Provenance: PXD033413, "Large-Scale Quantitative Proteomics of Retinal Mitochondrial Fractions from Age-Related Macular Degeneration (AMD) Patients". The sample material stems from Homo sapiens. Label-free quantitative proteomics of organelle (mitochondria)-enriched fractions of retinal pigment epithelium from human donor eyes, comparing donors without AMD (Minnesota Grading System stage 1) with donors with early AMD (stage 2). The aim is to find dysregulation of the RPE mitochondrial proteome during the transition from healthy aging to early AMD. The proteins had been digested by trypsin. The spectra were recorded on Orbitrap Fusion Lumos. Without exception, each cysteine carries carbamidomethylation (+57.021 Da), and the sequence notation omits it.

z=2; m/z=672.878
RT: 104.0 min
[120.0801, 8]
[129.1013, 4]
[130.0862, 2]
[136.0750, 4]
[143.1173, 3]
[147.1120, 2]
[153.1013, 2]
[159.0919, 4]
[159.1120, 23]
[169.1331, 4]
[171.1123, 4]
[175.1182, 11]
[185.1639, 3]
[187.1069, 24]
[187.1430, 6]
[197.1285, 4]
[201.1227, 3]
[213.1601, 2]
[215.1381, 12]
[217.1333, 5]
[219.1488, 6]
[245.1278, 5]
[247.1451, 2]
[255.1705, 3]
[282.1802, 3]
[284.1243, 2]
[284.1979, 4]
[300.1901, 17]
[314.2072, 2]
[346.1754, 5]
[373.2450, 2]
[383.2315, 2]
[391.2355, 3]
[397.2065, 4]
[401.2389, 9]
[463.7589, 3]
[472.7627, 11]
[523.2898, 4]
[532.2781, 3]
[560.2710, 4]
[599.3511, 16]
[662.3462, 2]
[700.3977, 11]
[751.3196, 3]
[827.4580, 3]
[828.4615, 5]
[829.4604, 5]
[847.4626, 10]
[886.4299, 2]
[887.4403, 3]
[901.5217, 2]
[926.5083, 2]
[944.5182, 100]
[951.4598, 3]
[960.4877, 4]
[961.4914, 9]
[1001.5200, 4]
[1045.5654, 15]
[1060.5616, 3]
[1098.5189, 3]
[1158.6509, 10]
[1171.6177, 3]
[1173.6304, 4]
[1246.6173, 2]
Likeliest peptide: SVLTPFTPVIDR (99%)
Mods: none; Matched intensity: 75%; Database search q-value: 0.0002; From protein: 1,4-alpha-glucan-branching enzyme (GBE1, Q04446); Residues: 504-515; Taxon: Homo sapiens; Observed mass: 1343.741 Da
Peak identities:
  120.0801 F immonium
  159.1120 a2
  169.1331 int PV-28
  175.1182 y1
  185.1639 int VL-28
  187.1069 b2
  187.1430 int LT-28
  197.1285 int PV
  213.1601 int VL
  215.1381 int LT
  217.1333 int PF-28
  245.1278 int PF
  282.1802 b3-18
  300.1901 b3
  314.2072 int VLT
  346.1754 int TPF
  373.2450 a4
  383.2315 b4-18
  401.2389 b4
  463.7589 y8-18^2
  472.7627 y8^2
  523.2898 y9^2
  599.3511 y5
  700.3977 y6
  829.4604 y7-18
  847.4626 y7
  926.5083 y8-18
  944.5182 y8
  1045.5654 y9
  1158.6509 y10